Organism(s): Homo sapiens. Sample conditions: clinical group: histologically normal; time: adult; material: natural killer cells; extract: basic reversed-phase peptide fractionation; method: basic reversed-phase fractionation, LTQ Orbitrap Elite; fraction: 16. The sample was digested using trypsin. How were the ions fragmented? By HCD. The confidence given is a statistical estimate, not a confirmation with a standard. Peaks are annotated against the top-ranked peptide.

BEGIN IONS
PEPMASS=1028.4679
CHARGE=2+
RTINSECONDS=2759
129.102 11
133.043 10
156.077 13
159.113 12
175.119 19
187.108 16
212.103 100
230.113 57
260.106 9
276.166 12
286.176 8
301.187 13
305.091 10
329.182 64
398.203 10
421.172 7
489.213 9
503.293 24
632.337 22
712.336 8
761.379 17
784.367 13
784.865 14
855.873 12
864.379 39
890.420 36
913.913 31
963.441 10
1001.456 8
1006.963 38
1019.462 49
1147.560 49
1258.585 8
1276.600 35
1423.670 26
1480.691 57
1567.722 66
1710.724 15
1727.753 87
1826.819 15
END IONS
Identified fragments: 175.119 y1 +R; 276.166 y2 +T; 503.293 y4 +NL; 632.337 y5 +E; 761.379 y6 +E; 890.420 y7 +E; 1019.462 y8 +E; 1147.560 y9 +K; 1276.600 y10 +E; 1423.670 y11 +F; 712.336 y11^2; 1480.691 y12 +G; 1567.722 y13 +S; 784.367 y13^2; 1727.753 y14 +C(cam); 864.379 y14^2; 1826.819 y15 +V; 913.913 y15^2; 963.441 y16^2 +V; 230.113 b2 +(carb)-SV; 329.182 b3 +V; 489.213 b4 +C(cam); 1001.456 y8-18; 1258.585 y10-18; 1710.724 y14-17; 855.873 y14-17^2; 212.103 b2-18; 301.187 a3; 260.106 int(VC(cam)); 305.091 int(C(cam)SG); 421.172 int(SGFE); 133.043 immonium C(cam); 784.865 y13^2 iso1
Proposed sequence: (carb)-SVVC(cam)SGFEKEEEENLTR - 0.99
Modifications: carbamylation on the N-terminus and carbamidomethylation on C4 | Formula: C84H134N24O34S | Monoisotopic mass: 2054.9215 Da | Precursor error: -0.1 ppm | Explained intensity: 90% | Cleavages seen: 15 of 16 | From protein: Cx9C motif-containing protein 4 (CMC4, P56277) | Organism: Homo sapiens | Precursor neutral mass: 2054.921 Da